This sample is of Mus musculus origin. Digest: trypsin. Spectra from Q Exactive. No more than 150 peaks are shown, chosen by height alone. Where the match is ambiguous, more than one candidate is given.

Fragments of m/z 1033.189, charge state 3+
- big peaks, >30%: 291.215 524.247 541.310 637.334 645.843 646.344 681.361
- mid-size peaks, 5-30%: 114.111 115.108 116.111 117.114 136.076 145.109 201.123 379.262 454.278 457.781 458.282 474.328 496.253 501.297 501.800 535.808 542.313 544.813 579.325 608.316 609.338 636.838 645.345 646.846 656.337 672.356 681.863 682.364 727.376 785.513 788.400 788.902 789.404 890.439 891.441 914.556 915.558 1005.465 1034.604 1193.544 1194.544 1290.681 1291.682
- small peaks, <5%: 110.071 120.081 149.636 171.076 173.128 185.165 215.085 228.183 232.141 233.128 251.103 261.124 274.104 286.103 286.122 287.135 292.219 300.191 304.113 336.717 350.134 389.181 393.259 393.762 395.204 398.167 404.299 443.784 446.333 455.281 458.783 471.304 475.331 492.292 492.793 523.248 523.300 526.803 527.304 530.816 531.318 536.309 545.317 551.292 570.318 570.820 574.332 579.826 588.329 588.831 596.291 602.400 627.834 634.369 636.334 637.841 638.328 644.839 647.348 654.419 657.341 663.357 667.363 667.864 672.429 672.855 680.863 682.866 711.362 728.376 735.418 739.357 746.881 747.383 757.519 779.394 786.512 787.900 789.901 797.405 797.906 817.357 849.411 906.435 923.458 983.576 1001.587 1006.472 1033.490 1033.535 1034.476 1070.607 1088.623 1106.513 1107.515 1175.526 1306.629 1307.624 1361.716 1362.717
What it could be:
1. [iTRAQ4plex]-GK[iTRAQ4plex]PTLESSSDAMTVVLSTDYAN[Deamidated]SYK[iTRAQ4plex], 0.99
Mods: an iTRAQ 4-plex tag on the N-terminus, an iTRAQ 4-plex tag on K2, deamidation on N22 and an iTRAQ 4-plex tag on K25
Theoretical neutral mass: 3096.5538 Da
Explained intensity: 82%
Bonds covered: 21 of 24
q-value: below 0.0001
Source protein: CUB and zona pellucida-like domain-containing protein 1 (Cuzd1, P70412)
Assigned peaks:
mz,ion
291.215,y1
454.278,y2
541.310,y3
656.337,y4
727.376,y5
890.439,y6
1005.465,y7
1106.513,y8
1193.544,y9
1306.629,y10
474.328,b2
672.429,b4
336.717,b4++
785.513,b5
393.259,b5++
914.556,b6
457.781,b6++
1001.587,b7
501.297,b7++
1088.623,b8
544.813,b8++
588.329,b9++
1290.681,b10
645.843,b10++
1361.716,b11
681.361,b11++
746.881,b12++
797.405,b13++
523.300,y3-H2O
638.328,y4-H2O
1175.526,y9-H2O
654.419,b4-H2O
983.576,b7-H2O
492.292,b7-H2O++
1070.607,b8-H2O
535.808,b8-H2O++
579.325,b9-H2O++
636.838,b10-H2O++
637.334,b10-NH3++
672.356,b11-H2O++
788.400,b13-H2O++
446.333,a2
757.519,a5
173.128,int(TV-CO)
201.123,int(TV)
251.103,int(SY)
274.104,int(SDA)
286.103,int(ESS-H2O)
300.191,int(TVV)
304.113,int(ESS)
350.134,int(DYA)
471.304,int(K[iTRAQ4plex]PT)
136.076,immonium Y
145.109,intact tag
114.111,reporter
115.108,reporter
116.111,reporter
117.114,reporter
292.219,y1 iso1
393.762,b5++ iso1
455.281,y2 iso1
458.282,b6++ iso1
458.783,b6++ iso2
475.331,b2 iso1
492.793,b7-H2O++ iso1
501.800,b7++ iso1
536.309,b8-H2O++ iso1
542.313,y3 iso1
545.317,b8++ iso1
579.826,b9-H2O++ iso1
588.831,b9++ iso1
637.841,b10-NH3++ iso1
646.344,b10++ iso1
646.846,b10++ iso2
647.348,b10++ iso3
657.341,y4 iso1
672.855,b11-H2O++ iso1
681.863,b11++ iso1
682.364,b11++ iso2
682.866,b11++ iso3
728.376,y5 iso1
747.383,b12++ iso1
786.512,b5 iso1
788.902,b13-H2O++ iso1
789.404,b13-H2O++ iso2
789.901,b13-H2O++ iso3
797.906,b13++ iso1
891.441,y6 iso1
915.558,b6 iso1
1006.472,y7 iso1
1107.515,y8 iso1
1194.544,y9 iso1
1291.682,b10 iso1
1307.624,y10 iso1
1362.717,b11 iso1